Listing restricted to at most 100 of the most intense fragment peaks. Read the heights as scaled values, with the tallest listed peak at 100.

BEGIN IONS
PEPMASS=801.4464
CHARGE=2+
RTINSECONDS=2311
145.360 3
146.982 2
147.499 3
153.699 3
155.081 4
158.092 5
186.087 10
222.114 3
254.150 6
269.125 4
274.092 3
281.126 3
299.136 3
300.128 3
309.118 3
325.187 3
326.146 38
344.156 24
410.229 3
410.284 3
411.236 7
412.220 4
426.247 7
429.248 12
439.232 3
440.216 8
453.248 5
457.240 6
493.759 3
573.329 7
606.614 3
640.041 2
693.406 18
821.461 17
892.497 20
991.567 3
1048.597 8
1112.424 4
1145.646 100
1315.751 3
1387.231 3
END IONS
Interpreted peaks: 426.247 = y(4)+; 693.406 = y(7)+ +PGL; 821.461 = y(9)+ +GA; 411.236 = y(9)++; 892.497 = y(10)+ +A; 991.567 = y(11)+ +V; 1048.597 = y(12)+ +G; 1145.646 = y(13)+ +P; 573.329 = y(13)++; 1315.751 = y(15)+ +GL; 186.087 = b(2)+ +(cam)-GA; 344.156 = b(4)+ +TG; 457.240 = b(5)+ +L; 269.125 = b(3)-H2O+; 326.146 = b(4)-H2O+; 439.232 = b(5)-H2O+; 158.092 = a(2)+; 429.248 = a(5)+; 155.081 = PG internal; 254.150 = PGV internal; 325.187 = GLPG internal; 453.248 = PGVAGA internal
Candidate peptides: {"(cam)-GATGLPGVAGAPGLPGPR": "65%"}
Observed mass: 1600.878 Da

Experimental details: Sample from Mus musculus. The proteins underwent trypsin digestion. Setup: Q Exactive, HCD.